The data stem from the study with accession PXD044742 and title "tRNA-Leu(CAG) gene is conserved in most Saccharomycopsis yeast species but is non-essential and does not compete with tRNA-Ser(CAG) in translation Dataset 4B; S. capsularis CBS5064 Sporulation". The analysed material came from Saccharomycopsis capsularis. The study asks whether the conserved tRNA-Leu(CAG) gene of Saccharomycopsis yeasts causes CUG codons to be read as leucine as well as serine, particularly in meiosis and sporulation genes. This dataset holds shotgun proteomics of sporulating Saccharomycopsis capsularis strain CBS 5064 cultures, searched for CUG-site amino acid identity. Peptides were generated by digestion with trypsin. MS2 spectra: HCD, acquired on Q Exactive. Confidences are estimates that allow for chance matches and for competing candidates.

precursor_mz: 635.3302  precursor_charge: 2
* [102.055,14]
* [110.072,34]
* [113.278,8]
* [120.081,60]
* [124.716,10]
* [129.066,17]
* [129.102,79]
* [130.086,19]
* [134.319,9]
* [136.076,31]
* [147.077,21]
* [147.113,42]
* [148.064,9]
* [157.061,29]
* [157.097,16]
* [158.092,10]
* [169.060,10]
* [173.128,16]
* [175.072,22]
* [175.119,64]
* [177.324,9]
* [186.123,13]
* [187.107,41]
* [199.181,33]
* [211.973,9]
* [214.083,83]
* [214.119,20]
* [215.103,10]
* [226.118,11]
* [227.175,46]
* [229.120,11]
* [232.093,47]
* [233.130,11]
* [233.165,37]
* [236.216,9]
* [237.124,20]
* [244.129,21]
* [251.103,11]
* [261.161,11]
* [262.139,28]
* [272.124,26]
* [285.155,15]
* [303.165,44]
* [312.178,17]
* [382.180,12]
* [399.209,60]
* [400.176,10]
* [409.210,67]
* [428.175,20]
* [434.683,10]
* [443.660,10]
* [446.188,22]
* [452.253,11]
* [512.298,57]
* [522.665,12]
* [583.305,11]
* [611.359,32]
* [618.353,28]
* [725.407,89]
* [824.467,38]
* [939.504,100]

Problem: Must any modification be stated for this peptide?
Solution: No modifications to list.

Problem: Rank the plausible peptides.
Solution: SSGVDVNVISHR 0.99

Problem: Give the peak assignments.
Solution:
110.07 imm. H
129.10 internal-GV-CO
147.08 a2
157.06 b2-H2O
157.10 internal-GV
158.09 y1-NH3
175.07 b2
175.12 y1
186.12 internal-VN-CO
187.11 internal-VD-CO
214.08 b3-H2O
214.12 internal-VN
215.10 internal-VD
226.12 internal-SGV-H2O
232.09 b3
244.13 internal-SGV
272.12 internal-GVD
312.18 y2
382.18 y3-NH3
399.21 y3
428.18 b5-H2O
446.19 b5
512.30 y4
583.31 y11-NH3^2
611.36 y5
725.41 y6
824.47 y7
939.50 y8